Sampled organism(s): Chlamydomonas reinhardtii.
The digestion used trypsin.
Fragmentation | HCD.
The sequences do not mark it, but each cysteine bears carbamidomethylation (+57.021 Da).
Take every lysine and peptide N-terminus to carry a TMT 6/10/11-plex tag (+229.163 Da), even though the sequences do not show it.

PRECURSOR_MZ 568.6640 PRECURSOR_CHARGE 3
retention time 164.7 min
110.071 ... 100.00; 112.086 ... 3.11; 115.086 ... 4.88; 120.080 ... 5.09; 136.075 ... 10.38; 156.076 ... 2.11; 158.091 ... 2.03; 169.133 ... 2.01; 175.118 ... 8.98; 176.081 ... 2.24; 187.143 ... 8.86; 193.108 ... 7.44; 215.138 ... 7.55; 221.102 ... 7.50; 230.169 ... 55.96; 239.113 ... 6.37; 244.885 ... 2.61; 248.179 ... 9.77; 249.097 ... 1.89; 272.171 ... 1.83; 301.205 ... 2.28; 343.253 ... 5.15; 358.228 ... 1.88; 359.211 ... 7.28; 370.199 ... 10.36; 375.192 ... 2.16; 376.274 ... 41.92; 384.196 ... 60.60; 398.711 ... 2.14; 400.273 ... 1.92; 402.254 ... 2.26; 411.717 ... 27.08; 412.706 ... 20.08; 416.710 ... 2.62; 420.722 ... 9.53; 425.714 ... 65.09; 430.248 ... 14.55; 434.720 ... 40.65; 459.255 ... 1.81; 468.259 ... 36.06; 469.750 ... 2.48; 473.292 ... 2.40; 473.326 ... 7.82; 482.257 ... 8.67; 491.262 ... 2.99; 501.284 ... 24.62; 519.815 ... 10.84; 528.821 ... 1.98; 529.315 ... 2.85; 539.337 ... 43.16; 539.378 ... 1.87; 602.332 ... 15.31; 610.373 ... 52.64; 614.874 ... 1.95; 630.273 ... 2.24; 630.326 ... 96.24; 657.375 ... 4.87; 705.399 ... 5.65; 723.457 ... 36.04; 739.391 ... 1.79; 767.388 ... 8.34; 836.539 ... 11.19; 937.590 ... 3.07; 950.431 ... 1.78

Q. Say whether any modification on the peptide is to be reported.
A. No, none.

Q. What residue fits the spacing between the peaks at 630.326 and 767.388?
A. The gap comes to 137.062. The residue that fits is histidine (H), residue mass 137.059.

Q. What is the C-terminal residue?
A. Lysine, K.

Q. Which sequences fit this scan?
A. EAAEHTLLAYK
Reliability: high, 99%

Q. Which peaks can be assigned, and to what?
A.
376.274: y1
539.337: y2
610.373: y3
723.457: y4
836.539: y5
937.590: y6
359.211: b1
430.248: b2
501.284: b3
630.326: b4
767.388: b5
384.196: b5 2+
434.720: b6 2+
491.262: b7 2+
528.821: y7-H2O 2+
529.315: y7-NH3 2+
375.192: b5-H2O 2+
425.714: b6-H2O 2+
482.257: b7-H2O 2+
402.254: a2
473.292: a3
602.332: a4
739.391: a5
187.143: int(TL-CO)
215.138: int(TL)
221.102: int(HT-H2O)
239.113: int(HT)
110.071: Imm-H
136.075: Imm-Y
230.169: cleaved tag

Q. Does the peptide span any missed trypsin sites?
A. None present.

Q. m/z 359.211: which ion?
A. The peak at m/z 359.211 is b1: the first residue (E), charge 1+.